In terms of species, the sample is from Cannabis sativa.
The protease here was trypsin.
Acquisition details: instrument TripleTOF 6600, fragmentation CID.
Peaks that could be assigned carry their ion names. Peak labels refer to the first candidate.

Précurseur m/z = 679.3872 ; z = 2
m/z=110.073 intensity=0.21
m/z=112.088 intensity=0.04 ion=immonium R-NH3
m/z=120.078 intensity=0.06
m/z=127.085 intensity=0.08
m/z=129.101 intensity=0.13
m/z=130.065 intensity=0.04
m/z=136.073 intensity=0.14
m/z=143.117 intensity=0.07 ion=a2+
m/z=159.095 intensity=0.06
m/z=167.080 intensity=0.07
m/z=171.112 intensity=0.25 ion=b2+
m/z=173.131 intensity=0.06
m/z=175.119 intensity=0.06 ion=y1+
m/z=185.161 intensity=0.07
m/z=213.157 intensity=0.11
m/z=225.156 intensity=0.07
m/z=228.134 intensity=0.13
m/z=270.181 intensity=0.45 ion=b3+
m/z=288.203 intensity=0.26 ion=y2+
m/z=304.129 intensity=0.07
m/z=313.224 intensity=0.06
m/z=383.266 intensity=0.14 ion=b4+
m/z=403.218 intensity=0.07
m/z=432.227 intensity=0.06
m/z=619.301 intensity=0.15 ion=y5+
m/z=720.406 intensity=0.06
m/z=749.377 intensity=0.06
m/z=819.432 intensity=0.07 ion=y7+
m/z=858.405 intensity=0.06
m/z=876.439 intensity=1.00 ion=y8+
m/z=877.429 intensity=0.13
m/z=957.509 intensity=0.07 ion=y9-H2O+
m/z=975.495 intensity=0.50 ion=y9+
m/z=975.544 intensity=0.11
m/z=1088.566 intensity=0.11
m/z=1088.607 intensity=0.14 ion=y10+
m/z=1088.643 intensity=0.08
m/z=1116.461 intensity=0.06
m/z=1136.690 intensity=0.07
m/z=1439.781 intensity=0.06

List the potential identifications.
#1 VAVLVGTVTDDIR (confidence 99%)

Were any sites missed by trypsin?
No site was missed.

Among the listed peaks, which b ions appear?
b2, b3 and b4.

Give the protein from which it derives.
Large ribosomal subunit protein uL15/eL18 domain-containing protein (F8388_003483, A0A7J6GB03), residues 79 to 91 (not unique: other genes encoding it, 2).